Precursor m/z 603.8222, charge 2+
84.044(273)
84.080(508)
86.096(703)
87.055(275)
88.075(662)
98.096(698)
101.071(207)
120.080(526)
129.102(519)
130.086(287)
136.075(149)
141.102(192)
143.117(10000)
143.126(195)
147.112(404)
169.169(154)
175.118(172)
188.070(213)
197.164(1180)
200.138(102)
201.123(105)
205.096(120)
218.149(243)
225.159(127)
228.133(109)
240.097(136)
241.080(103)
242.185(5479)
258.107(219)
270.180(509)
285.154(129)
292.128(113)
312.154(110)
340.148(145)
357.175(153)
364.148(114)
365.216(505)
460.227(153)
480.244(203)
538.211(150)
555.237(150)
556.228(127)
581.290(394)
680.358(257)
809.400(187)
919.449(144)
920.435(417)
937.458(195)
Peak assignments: 84.044 = Imm-E-H2O; 84.080 = Imm-K-NH3; 86.096 = Imm-L/I; 101.071 = Imm-Q; 120.080 = Imm-F; 129.102 = y1-H2O; 130.086 = y1-NH3; 143.117 = a1; 147.112 = y1; 200.138 = y2-H2O; 201.123 = y2-NH3; 218.149 = y2; 228.133 = VQ internal; 240.097 = QE-H2O internal; 242.185 = a2; 258.107 = QE internal; 270.180 = b2; 357.175 = VQE internal; 364.148 = TDF internal; 365.216 = y3; 460.227 = y8-H2O++; 480.244 = y4; 581.290 = y5; 680.358 = y6; 809.400 = y7; 919.449 = y8-H2O; 920.435 = y8-NH3; 937.458 = y8
Candidate: (cam)-LVQEVTDFAK (moderate, 75%)

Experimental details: Enzyme: trypsin. The peptide ions were fragmented by HCD.